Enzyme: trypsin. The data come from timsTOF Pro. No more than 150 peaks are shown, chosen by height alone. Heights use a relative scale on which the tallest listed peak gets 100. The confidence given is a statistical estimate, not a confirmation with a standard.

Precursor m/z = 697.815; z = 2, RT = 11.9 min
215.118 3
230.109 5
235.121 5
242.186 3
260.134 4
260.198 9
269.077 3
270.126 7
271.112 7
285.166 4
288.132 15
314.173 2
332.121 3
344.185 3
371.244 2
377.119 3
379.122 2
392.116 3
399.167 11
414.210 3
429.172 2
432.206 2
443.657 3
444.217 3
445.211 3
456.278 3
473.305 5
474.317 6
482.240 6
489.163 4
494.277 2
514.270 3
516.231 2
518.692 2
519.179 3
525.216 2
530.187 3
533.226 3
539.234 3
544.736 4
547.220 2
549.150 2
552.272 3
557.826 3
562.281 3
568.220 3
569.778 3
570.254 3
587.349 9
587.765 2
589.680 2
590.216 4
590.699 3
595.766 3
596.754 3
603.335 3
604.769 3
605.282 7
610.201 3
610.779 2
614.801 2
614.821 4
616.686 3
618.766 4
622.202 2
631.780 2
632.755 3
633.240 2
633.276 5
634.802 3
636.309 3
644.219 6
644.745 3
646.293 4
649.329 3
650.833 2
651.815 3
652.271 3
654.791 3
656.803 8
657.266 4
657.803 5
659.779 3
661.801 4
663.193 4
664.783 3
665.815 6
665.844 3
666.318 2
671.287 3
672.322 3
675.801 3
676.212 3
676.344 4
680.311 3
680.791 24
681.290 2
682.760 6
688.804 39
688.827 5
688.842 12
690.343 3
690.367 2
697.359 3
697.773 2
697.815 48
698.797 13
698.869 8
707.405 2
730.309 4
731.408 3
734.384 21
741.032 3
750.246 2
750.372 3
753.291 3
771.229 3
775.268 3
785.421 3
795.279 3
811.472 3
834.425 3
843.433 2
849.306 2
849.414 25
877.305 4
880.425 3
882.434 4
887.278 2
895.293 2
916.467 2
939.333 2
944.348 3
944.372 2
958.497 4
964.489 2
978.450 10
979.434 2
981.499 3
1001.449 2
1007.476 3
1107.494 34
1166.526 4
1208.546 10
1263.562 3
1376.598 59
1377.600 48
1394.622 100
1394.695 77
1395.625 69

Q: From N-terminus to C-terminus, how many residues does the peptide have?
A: A total of 11 residues.

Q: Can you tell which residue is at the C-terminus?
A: Lysine, i.e. K.

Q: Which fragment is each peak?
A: y2 +IK (260.198); y4 +NV (473.305); y5 +N (587.349); y6 +M[Oxidation] (734.384); y7 +D (849.414); y8 +E (978.450); y9 +E (1107.494); y10 +T (1208.546); y10²⁺ (604.769); b2 +WT (288.132); y2-H2O (242.186); y4-NH3 (456.278); y10-H2O²⁺ (595.766); b2-H2O (270.126); b3-H2O (399.167); a2 (260.134); precursor-CH4SO²⁺ (665.815); precursor-H2O²⁺ (688.804); precursor²⁺ (697.815); precursor (1394.622); precursor-CH4SO²⁺ isotope (666.318); precursor isotope (1395.625)

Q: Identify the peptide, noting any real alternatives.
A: WTEEDM[Oxidation]NNVIK
Reliability: almost certain

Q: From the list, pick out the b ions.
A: b2.

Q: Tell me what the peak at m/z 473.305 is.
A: At m/z 473.305 the ion is y4, which denotes the last 4 residues (NVIK), charge 1+.

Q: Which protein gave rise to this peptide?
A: Hyalurononglucosaminidase (Amuc_0052, B2ULA9), residues 212 to 222.